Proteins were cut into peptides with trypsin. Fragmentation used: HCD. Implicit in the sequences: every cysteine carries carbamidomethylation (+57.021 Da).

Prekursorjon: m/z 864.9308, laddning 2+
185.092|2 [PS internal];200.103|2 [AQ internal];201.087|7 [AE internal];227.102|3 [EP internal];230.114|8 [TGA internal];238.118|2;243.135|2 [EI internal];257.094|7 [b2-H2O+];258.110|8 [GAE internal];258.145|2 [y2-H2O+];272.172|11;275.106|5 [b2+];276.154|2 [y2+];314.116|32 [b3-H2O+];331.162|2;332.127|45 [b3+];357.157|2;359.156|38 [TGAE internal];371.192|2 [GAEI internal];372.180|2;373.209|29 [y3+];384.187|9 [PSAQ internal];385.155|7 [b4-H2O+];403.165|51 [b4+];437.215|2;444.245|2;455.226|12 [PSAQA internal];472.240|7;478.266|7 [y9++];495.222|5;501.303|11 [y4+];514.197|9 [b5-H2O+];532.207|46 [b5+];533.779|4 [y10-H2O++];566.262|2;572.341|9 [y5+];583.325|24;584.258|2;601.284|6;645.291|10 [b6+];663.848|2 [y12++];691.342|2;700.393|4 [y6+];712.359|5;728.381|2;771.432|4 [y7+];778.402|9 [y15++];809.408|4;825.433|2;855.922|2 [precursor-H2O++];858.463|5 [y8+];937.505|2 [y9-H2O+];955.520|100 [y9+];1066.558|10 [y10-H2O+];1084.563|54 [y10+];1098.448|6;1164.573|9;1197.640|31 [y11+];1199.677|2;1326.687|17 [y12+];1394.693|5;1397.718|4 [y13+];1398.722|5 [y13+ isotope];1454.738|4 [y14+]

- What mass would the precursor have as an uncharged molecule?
  Applying (m/z − 1.00728) × 2 yields 1727.847 Da.

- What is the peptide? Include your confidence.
  1. (ac)-MTGAEIEPSAQAKPEK [99%]

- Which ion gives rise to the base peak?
  The ion y9+ gives the peak at m/z 955.520; it corresponds to the last 9 residues (PSAQAKPEK), charge 1+.

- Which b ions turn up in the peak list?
  b2, b3, b4, b5 and b6.

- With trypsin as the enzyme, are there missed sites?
  It has none.

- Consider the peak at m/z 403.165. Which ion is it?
  That peak, m/z 403.165, is b4+: the first 4 residues (MTGA), charge 1+.